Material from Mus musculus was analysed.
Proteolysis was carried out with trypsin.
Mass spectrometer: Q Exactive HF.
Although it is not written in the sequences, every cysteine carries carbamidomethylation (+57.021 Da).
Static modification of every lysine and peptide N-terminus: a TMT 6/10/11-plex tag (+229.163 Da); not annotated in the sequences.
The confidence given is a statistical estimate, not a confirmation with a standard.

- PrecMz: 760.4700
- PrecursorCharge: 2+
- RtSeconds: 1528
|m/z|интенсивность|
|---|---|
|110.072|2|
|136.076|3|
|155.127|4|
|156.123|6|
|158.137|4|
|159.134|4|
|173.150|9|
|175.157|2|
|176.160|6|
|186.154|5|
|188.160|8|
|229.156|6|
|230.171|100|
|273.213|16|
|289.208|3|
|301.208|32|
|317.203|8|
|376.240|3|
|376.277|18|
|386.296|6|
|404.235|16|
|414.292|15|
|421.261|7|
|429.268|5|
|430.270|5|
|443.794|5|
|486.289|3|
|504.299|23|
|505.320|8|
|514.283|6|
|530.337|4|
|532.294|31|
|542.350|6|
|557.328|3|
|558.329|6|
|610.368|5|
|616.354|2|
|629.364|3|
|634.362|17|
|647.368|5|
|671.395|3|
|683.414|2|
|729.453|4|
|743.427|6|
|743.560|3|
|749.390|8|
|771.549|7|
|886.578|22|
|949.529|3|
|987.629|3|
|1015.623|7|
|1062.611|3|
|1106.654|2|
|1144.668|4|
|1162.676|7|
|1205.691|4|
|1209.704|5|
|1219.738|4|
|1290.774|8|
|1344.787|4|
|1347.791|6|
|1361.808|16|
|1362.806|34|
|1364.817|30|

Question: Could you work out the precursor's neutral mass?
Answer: Evaluating 2 × (m/z − 1.00728) gives 1518.925 Da.

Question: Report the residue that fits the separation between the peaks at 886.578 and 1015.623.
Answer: The gap amounts to 129.045; the matching residue is glutamate (E) at residue mass 129.043.

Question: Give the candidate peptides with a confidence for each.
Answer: ALKDEEK
Estimated confidence: 99%

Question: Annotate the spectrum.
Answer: whole tag at 230.17; b1 at 301.21; b4 at 886.58; y1 at 376.28; y3 at 634.36; a1 at 273.21; b2 at 414.29; y4 at 749.39; y2 at 505.32; b3 at 771.55; b5 at 1015.62; a2 at 386.30; y6++ at 610.37; b4++ at 443.79; b6 at 1144.67; y6 at 1219.74; a3 at 743.56; a5 at 987.63; y5 at 1106.65; y3-H2O at 616.35

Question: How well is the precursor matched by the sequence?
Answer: Taking 760.4686 as the calculated m/z, the error equals +1.9 ppm.